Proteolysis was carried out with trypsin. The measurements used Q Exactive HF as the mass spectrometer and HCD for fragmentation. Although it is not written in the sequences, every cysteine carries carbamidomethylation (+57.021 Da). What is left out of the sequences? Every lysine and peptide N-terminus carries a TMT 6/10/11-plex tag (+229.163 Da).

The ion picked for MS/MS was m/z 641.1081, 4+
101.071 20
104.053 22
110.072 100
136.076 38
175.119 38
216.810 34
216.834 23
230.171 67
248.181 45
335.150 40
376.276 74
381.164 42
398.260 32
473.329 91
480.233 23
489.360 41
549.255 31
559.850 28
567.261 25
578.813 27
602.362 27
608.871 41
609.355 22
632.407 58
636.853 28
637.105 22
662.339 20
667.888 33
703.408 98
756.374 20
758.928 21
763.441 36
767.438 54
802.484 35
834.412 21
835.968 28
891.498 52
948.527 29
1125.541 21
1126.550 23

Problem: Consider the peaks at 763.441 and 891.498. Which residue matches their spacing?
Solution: Spacing 128.057 -> glutamine (Q), residue mass 128.059.

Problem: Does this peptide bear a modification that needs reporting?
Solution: Negative.

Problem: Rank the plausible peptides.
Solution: FAALMQHQATDKEQAGK
Confidence in the match: 99%
Other candidates: nothing close

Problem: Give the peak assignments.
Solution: {"Imm-Q": 101.071, "Imm-M": 104.053, "Imm-H": 110.072, "whole tag": 230.171, "y1": 376.276, "y6(2+)": 559.850, "b8(2+)": 578.813, "precursor-NH3(4+)": 636.853, "precursor-NH3(4+) isotope": 637.105, "y8(2+)": 667.888, "y9(2+)": 703.408, "y10-NH3(2+)": 758.928, "b5": 763.441, "y10(2+)": 767.438, "y11(2+)": 835.968, "b6": 891.498}

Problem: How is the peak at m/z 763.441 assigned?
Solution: m/z 763.441: b5, the first 5 residues (FAALM), charge 1+.

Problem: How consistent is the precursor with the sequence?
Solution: -0.3 ppm, based on a calculated m/z of 641.1083.

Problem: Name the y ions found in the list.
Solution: y1, y6, y8, y9, y10 and y11.

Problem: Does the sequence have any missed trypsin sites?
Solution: Yes; the enzyme missed 1, after K12.